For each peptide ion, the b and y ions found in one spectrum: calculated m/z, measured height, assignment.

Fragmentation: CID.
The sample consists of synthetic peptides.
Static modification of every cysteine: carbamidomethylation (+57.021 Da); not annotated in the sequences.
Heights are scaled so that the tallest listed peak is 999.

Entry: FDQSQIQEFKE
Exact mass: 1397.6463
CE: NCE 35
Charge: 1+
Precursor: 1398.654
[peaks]
391.161 / 12 b3+
423.224 / 77 y3+
478.193 / 46 b4+
552.266 / 63 y4+
606.252 / 117 b5+
680.325 / 335 y5+
719.336 / 225 b6+
793.409 / 288 y6+
847.394 / 168 b7+
921.468 / 119 y7+
976.437 / 333 b8+
1008.500 / 283 y8+
1123.505 / 543 b9+
1136.558 / 999 y9+
1251.585 / 321 y10+
1251.600 / 321 b10+

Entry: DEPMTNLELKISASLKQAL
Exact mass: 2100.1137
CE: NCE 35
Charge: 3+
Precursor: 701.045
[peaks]
203.139 / 3 y2+
230.150 / 1 y4++
245.077 / 61 b2+
330.208 / 2 y6++
331.198 / 5 y3+
342.130 / 5 b3+
365.727 / 1 y7++
409.243 / 4 y8++
459.293 / 35 y4+
465.785 / 4 y9++
473.170 / 7 b4+
529.832 / 17 y10++
572.377 / 29 y5+
574.218 / 6 b5+
586.287 / 35 b10++
586.374 / 35 y11++
642.829 / 37 b11++
650.895 / 10 y12++
659.409 / 64 y6+
686.345 / 73 b12++
688.261 / 10 b6+
707.437 / 1 y13++
721.863 / 22 b13++
730.446 / 44 y7+
764.459 / 25 y14++
765.379 / 21 b14++
801.345 / 11 b7+
814.983 / 55 y15++
817.478 / 64 y8+
821.921 / 17 b15++
880.503 / 29 y16++
885.969 / 24 b16++
929.029 / 999 y17++
930.387 / 172 b8+
949.998 / 136 b17++
985.517 / 373 b18++
993.551 / 2 y18++
1043.471 / 11 b9+
1058.657 / 1 y10+
1171.566 / 17 b10+
1171.741 / 17 y11+
1284.650 / 4 b11+
1371.682 / 1 b12+
1442.720 / 1 b13+
1642.836 / 1 b15+

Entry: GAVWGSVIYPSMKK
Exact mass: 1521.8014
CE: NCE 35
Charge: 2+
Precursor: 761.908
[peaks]
228.134 / 20 b3+
275.208 / 23 y2+
406.248 / 21 y3+
414.214 / 134 b4+
433.744 / 9 y7++
471.235 / 103 b5+
483.278 / 10 y8++
493.280 / 43 y4+
526.794 / 47 y9++
555.305 / 56 y10++
558.267 / 60 b6+
590.333 / 848 y5+
648.344 / 999 y11++
657.336 / 134 b7+
688.855 / 64 b13++
733.397 / 70 y13++
753.396 / 936 y6+
770.420 / 49 b8+
866.480 / 888 y7+
933.483 / 165 b9+
965.549 / 281 y8+
1030.536 / 16 b10+
1052.581 / 330 y9+
1109.602 / 893 y10+
1117.568 / 14 b11+
1248.608 / 37 b12+
1295.682 / 220 y11+
1376.703 / 39 b13+
1394.750 / 32 y12+